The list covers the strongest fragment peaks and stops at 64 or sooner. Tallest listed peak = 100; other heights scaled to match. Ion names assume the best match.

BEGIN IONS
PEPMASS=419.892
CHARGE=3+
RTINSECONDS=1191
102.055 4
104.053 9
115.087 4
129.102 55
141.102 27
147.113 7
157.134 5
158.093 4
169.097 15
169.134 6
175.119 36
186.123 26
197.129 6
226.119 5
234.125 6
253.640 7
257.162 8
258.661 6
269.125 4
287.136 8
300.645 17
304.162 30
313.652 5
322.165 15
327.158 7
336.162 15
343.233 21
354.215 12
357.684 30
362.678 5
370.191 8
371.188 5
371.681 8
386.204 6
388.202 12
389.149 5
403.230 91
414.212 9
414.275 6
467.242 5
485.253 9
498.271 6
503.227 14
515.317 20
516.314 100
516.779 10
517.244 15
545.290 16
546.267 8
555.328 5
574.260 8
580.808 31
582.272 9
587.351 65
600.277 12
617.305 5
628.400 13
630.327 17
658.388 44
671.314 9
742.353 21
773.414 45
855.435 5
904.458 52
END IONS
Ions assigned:
y1: 175.12
y2: 304.16
y3: 403.23
y4: 516.31
y4^2: 258.66
y5: 587.35
y6: 658.39
y7: 773.41
y8: 904.46
y9^2: 516.78
y10^2: 545.29
y11^2: 580.81
b2: 169.10
b3: 226.12
b4: 354.22
b5: 485.25
b6: 600.28
b6^2: 300.65
b7: 671.31
b7^2: 336.16
b8: 742.35
b8^2: 371.68
b9: 855.44
y1-17: 158.09
y2-17: 287.14
y3-17: 386.20
b5-18: 467.24
b5-18^2: 234.13
b6-18: 582.27
b7-18^2: 327.16
b8-18^2: 362.68
a2: 141.10
parent-17^3: 414.21
internal GK: 186.12
internal AGK: 257.16
internal AGKM: 388.20
internal MDAA: 389.15
E immonium: 102.06
M immonium: 104.05
Top hit: PAGKMDAALVER
Certainty: 0.99
PTMs: none; Formula: C53H92N16O17S; Calculated monoisotopic mass: 1256.6547 Da; Matched intensity: 73%; Cleavages seen: 11 of 11; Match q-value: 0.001; Organism: Akkermansia muciniphila; Observed mass: 1256.654 Da; Specificity: one end was not made by the enzyme; Residues whose order the peaks leave open: none

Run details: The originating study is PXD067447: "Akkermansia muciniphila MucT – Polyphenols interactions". Sample from Akkermansia muciniphila ATCC BAA-835. Experimental condition: strain: MucT (ATCC BAA-835); material: cells; medium: basal medium; treatment: vehicle control; time: 12 h. Digestion protease: trypsin. Instrument used: Orbitrap Exploris 480. Fragmentation used: HCD.